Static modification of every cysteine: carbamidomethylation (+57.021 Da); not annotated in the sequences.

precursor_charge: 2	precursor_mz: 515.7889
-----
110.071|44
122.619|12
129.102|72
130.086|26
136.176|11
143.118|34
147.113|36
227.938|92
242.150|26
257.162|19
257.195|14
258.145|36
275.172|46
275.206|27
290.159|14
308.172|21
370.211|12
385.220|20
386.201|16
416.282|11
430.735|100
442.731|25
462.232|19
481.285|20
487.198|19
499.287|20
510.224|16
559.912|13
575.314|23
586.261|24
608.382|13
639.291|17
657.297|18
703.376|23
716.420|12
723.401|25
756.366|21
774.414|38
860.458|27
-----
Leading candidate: GIHDSFVKK (99%)
Elemental formula: C47H75N13O13; Theoretical neutral mass: 1029.5607 Da; Precursor error: +2.4 ppm; Share of listed intensity explained: 52%; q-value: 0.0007; Precursor neutral mass: 1029.563 Da
Ion assignments: 110.071: Imm-H, 129.102: y_1-18, 130.086: y_1-17, 143.118: a_2, 147.113: y_1, 257.195: y_2-18, 275.206: y_2, 290.159: b_3-18, 308.172: b_3, 430.735: y_7^2, 442.731: b_8^2, 510.224: b_5, 608.382: y_5, 639.291: b_6-18, 657.297: b_6, 723.401: y_6, 756.366: b_7, 860.458: y_7

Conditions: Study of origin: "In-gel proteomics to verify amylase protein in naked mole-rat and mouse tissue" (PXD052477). Species in the dataset: Mus musculus and Heterocephalus glaber. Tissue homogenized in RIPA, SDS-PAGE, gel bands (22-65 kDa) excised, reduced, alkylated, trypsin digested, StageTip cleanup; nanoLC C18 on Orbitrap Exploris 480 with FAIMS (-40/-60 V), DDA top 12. Experimental condition: extract: in-gel tryptic digest. Protease: trypsin. For these measurements the instrument was Orbitrap Exploris 480 and fragmentation was done by HCD.